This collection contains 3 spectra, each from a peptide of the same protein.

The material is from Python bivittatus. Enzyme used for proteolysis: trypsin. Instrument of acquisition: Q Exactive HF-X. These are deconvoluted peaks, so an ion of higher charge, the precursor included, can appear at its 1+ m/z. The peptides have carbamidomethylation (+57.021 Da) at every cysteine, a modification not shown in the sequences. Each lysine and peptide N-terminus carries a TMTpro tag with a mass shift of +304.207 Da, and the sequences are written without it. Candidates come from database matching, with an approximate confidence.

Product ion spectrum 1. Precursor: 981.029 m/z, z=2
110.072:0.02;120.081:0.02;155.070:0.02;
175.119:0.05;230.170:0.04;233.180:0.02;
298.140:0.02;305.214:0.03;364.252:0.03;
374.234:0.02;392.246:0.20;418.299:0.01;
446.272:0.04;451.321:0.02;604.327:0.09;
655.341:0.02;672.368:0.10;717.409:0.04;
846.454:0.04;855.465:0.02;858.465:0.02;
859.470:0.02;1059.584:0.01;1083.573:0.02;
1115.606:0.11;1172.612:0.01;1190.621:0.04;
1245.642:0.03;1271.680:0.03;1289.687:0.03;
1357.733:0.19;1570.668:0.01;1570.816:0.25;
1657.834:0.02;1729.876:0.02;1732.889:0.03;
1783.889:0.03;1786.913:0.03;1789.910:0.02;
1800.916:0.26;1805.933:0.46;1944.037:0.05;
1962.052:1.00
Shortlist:
#1 SPDLEGSLSVPEASLR | 0.99
Fragment assignments:
- 392.246: b1
- 1357.733: y13
- 1115.606: y11
- 672.368: y6
- 604.327: b3
- 175.119: y1
- 446.272: y4
- 846.454: b5
- 1190.621: b9
- 717.409: b4
- 305.214: cleaved tag
- 1271.680: b10-H2O
- 364.252: a1
- 1289.687: b10
- 655.341: y6-NH3
- 858.465: y8
- 298.140: internal PEA
- 1172.612: b9-H2O

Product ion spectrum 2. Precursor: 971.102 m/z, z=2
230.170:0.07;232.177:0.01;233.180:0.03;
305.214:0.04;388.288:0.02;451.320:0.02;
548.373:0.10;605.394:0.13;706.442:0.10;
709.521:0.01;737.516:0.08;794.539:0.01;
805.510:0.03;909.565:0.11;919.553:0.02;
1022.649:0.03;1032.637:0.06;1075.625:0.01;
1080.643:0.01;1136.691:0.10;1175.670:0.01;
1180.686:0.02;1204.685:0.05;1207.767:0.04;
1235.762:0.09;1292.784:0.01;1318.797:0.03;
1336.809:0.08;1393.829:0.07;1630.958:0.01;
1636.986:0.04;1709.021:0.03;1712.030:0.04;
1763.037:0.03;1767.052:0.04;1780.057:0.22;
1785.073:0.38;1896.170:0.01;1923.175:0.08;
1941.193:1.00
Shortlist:
#1 KGDLNVTGPK | 0.99
Fragment assignments:
- 1941.193: precursor
- 605.394: y3
- 909.565: b3
- 548.373: y2
- 706.442: y4
- 1136.691: b5
- 1235.762: b6
- 1336.809: b7
- 737.516: b1
- 1393.829: b8
- 1032.637: y7
- 1204.685: y9
- 1207.767: a6
- 305.214: cleaved tag
- 1022.649: b4
- 805.510: y5
- 1318.797: b7-H2O
- 919.553: y6
- 451.320: y1
- 709.521: a1
- 794.539: b2

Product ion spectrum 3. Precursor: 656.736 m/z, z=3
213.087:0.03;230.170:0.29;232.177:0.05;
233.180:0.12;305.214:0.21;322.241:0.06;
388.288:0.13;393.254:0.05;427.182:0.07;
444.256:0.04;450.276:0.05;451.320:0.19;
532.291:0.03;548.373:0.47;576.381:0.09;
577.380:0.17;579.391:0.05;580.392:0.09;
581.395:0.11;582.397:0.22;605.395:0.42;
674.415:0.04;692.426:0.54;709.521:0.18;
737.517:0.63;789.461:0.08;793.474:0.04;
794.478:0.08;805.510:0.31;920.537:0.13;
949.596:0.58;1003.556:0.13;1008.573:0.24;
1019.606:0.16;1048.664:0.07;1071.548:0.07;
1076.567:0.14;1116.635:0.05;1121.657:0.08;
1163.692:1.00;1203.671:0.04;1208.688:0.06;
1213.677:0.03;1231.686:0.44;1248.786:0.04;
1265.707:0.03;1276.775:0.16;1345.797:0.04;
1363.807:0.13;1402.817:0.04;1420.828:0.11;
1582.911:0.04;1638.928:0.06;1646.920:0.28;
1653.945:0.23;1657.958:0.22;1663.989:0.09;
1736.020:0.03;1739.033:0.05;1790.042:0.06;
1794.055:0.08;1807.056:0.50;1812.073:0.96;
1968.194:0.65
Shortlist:
#1 KPDVDISGPK | 0.99
Fragment assignments:
- 1163.692: b5
- 1968.194: precursor
- 737.517: b1
- 949.596: b3
- 692.426: y4
- 548.373: y2
- 1231.686: y9
- 605.395: y3
- 805.510: y5
- 305.214: cleaved tag
- 451.320: y1
- 709.521: a1
- 1019.606: y7
- 1276.775: b6
- 920.537: y6
- 1363.807: b7
- 1420.828: b8
- 427.182: internal PDVD
- 1048.664: b4
- 1402.817: b8-H2O
- 674.415: y4-H2O
- 1248.786: a6
- 1345.797: b7-H2O
- 1213.677: y9-H2O
- 213.087: internal PD

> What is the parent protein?
LOW QUALITY PROTEIN: neuroblast differentiation-associated protein AHNAK-like (LOC103063636, A0A9F5N5L0).